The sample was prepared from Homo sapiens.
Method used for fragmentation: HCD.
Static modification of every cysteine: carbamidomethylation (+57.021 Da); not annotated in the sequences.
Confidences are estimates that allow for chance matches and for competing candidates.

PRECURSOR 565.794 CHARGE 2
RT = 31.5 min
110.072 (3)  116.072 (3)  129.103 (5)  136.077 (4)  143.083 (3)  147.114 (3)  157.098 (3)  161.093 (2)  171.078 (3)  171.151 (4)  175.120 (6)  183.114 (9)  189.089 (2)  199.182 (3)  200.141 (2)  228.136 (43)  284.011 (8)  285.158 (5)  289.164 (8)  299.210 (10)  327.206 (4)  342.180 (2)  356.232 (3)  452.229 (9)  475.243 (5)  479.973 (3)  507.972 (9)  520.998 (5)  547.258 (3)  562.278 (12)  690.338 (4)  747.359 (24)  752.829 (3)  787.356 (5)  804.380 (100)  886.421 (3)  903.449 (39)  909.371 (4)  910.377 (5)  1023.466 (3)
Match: AGVVGGQSWNR
Posterior probability: 99%
PTMs: none | Intensity explained: 76% | Bonds covered: 8 of 10 | Species: Homo sapiens | Precursor neutral mass: 1129.573 Da
Peak annotations:
110.072 (3)(unassigned)  116.072 (3)(unassigned)  129.103 (5)(int(GV-CO))  136.077 (4)(unassigned)  143.083 (3)(unassigned)  147.114 (3)(unassigned)  157.098 (3)(int(GV))  161.093 (2)(unassigned)  171.078 (3)(unassigned)  171.151 (4)(unassigned)  175.120 (6)(y(1))  183.114 (9)(unassigned)  189.089 (2)(unassigned)  199.182 (3)(unassigned)  200.141 (2)(a(3))  228.136 (43)(b(3))  284.011 (8)(unassigned)  285.158 (5)(unassigned)  289.164 (8)(y(2))  299.210 (10)(a(4))  327.206 (4)(b(4))  342.180 (2)(int(VGGQ))  356.232 (3)(unassigned)  452.229 (9)(y(8)++)  475.243 (5)(y(3))  479.973 (3)(unassigned)  507.972 (9)(unassigned)  520.998 (5)(unassigned)  547.258 (3)(unassigned)  562.278 (12)(y(4))  690.338 (4)(y(5))  747.359 (24)(y(6))  752.829 (3)(unassigned)  787.356 (5)(y(7)-NH3)  804.380 (100)(y(7))  886.421 (3)(y(8)-NH3)  903.449 (39)(y(8))  909.371 (4)(unassigned)  910.377 (5)(unassigned)  1023.466 (3)(unassigned)